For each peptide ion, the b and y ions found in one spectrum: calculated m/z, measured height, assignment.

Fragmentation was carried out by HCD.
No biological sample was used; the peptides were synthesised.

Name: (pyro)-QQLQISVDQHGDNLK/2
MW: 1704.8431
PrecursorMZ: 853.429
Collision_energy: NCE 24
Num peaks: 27
147.113 10 y1
240.098 10 b2
260.197 5 y2
353.182 40 b3
374.240 12 y3
481.241 73 b4
489.267 3 y4
546.288 18 y5
556.770 6 y10++
594.325 40 b5
613.312 12 y11++
677.341 17 y12++
681.357 8 b6
683.347 15 y6
733.884 18 y13++
780.376 4 b14++
811.406 17 y7
926.433 39 y8
1025.501 19 y9
1112.533 100 y10
1160.569 6 b10
1217.591 2 b11
1225.617 31 y11
1332.618 6 b12
1353.676 5 y12
1446.661 4 b13
1559.745 6 b14

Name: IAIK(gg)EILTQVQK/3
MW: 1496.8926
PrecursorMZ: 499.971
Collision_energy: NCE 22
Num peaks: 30
147.113 9 y1
185.128 29 b2
275.171 4 y2
298.213 5 b3
302.177 15 y5++
335.200 4 b5++
358.719 20 y6++
374.240 9 y3
391.742 15 b6++
415.261 3 y7++
448.284 16 b7++
498.808 6 b8++
502.298 18 y4
540.350 3 b4
562.837 3 b9++
600.851 21 y9++
603.346 100 y5
612.372 4 b10++
657.393 92 y10++
669.393 22 b5
676.401 3 b11++
692.912 49 y11++
716.430 53 y6
782.477 45 b6
829.514 7 y7
895.561 9 b7
958.557 4 y8
996.609 1 b8
1124.667 2 b9
1223.736 1 b10

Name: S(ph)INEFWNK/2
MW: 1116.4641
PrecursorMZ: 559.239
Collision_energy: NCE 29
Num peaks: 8
147.113 19 y1
261.156 28 y2
419.198 5 y6++
447.235 29 y3
594.303 46 y4
723.346 49 y5
837.389 100 y6
950.473 9 y7

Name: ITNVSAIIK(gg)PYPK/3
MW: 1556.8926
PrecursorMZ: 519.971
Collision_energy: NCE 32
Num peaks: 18
147.113 23 y1
215.139 100 b2
244.166 23 y2
329.182 3 b3
373.713 2 y5++
428.250 5 b4
430.255 2 y6++
504.282 32 y4
586.320 13 b6
657.874 5 b11++
672.388 3 y11++
699.404 21 b7
746.420 21 y5
812.488 5 b8
859.504 17 y6
972.588 6 y7
1043.625 5 y8
1130.657 13 y9

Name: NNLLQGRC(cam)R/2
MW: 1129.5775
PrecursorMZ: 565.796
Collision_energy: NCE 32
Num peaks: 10
175.119 42 y1
229.093 100 b2
335.150 17 y2
342.177 50 b3
451.753 17 y7++
508.775 8 y8++
548.272 17 y4
676.331 8 y5
789.415 17 y6
956.473 17 b8

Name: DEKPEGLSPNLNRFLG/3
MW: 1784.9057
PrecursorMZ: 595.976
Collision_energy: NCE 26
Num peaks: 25
189.123 6 y2
245.077 4 b2
373.172 2 b3
385.190 2 b7++
428.706 12 b8++
465.761 100 y8++
477.232 2 b9++
492.293 3 y4
509.277 14 y9++
534.254 1 b10++
590.796 3 b11++
599.267 1 b5
606.336 23 y5
656.289 7 b6
707.378 3 y13++
719.420 14 y6
725.868 8 b13++
769.373 22 b7
771.425 4 y14++
799.402 22 b14++
833.463 12 y7
856.405 36 b8
930.516 23 y8
1017.548 3 y9
1067.500 4 b10